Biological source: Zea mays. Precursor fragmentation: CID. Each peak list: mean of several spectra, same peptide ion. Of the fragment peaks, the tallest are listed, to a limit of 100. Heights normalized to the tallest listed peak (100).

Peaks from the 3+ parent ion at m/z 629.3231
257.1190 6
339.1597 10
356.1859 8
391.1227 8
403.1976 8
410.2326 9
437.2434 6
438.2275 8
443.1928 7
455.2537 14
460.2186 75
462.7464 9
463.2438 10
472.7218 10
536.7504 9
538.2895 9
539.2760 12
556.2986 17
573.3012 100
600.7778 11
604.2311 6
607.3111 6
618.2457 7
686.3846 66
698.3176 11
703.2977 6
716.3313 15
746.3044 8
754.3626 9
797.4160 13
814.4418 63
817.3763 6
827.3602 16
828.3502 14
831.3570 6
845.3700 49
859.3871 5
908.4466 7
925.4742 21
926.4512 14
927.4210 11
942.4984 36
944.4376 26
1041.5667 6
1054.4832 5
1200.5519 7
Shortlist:
1. QINVTC[Carbamidomethyl]EVQQLLGNNR [0.99]
Modified residues: carbamidomethylation on C6 | Protein match: ATP synthase subunit beta, chloroplastic (atpB, P00827) | Location: 58-73
Identified fragments: 573.30 y5, 460.22 y4, 686.38 y6, 814.44 y7, 845.37 b7, 942.50 y8, 944.44 b8, 925.47 y8-NH3, 556.30 b5, 827.36 b7-H2O, 716.33 b6, 455.25 b4, 828.35 b7-NH3, 797.42 y7-NH3, 539.28 b5-NH3, 698.32 b6-H2O, 339.16 b3-NH3, 463.24 y8-NH3^2+, 538.29 b5-H2O, 356.19 b3, 391.12 internal TC[Carbamidomethyl]E, 438.23 b4-NH3, 403.20 y3, 443.19 y4-NH3, 1200.55 b10, 437.24 b4-H2O, 257.12 internal QQ, 817.38 a7, 1041.57 y9, 1054.48 b9-H2O